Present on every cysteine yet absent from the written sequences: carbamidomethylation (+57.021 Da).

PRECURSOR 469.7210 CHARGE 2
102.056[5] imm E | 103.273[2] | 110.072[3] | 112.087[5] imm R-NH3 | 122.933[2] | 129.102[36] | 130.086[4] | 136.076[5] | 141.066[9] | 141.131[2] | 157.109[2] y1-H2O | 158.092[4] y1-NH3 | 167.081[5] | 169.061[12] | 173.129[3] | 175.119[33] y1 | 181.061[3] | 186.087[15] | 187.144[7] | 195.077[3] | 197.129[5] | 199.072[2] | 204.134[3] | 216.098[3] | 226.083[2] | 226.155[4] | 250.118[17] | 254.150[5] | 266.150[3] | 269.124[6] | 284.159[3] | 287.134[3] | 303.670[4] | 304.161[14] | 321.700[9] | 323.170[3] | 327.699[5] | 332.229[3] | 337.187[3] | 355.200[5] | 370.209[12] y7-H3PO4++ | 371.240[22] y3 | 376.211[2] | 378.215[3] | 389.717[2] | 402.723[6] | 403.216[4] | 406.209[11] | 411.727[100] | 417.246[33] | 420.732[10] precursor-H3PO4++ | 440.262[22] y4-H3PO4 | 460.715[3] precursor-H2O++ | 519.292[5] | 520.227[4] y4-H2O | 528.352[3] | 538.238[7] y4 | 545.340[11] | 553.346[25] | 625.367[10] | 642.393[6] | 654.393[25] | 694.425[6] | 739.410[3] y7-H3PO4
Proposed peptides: {"TAEVS(ph)VPR": "confident, 99%"}
Chemical formula: C36H64N11O16P
Precursor error: +0.5 ppm
Cleavages seen: 3 of 7
Observed mass: 937.427 Da
Order not fixed by the main ion series: T1-V4, V6-P7

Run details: The biological material was derived from Homo sapiens. Mass spectrometer: Q Exactive HF.